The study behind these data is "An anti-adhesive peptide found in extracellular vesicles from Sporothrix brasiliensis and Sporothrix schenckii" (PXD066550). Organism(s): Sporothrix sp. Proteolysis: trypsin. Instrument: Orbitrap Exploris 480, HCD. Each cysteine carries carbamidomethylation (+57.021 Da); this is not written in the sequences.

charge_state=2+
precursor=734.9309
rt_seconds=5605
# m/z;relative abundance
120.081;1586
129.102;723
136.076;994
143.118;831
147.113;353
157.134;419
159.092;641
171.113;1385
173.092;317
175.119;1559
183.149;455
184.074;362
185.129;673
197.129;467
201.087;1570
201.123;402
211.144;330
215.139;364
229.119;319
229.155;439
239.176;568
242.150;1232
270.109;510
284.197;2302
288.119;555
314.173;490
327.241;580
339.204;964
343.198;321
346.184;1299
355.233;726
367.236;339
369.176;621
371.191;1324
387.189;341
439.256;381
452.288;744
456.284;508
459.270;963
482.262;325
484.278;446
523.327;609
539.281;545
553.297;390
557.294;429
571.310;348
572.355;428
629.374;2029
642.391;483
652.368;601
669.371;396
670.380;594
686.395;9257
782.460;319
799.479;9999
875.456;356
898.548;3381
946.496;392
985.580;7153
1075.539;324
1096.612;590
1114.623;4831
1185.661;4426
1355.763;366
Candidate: LGIAESVIGGLLGNR (prob. 0.70); else LGLAESVIGGLLGNR (prob. 0.30)
Precursor neutral mass: 1467.847 Da
Marked peaks for the first candidate:
a2 143.118
internal IA-CO 157.134
b2 171.113
internal AE-CO 173.092
y1 175.119
internal IA 185.129
internal AE 201.087
internal GIA 242.150
internal AES-H2O 270.109
b3 284.197
internal AES 288.119
internal IAE 314.173
a4 327.241
y3 346.184
b4 355.233
internal GIAE 371.191
internal AESV 387.189
a5 456.284
y4 459.270
b5 484.278
b6-H2O 553.297
b6 571.310
y5 572.355
y6 629.374
b7-H2O 652.368
y7-NH3 669.371
b7 670.380
y7 686.395
y8-NH3 782.460
y8 799.479
y9 898.548
y10 985.580
y11-H2O 1096.612
y11 1114.623
y12 1185.661
y14 1355.763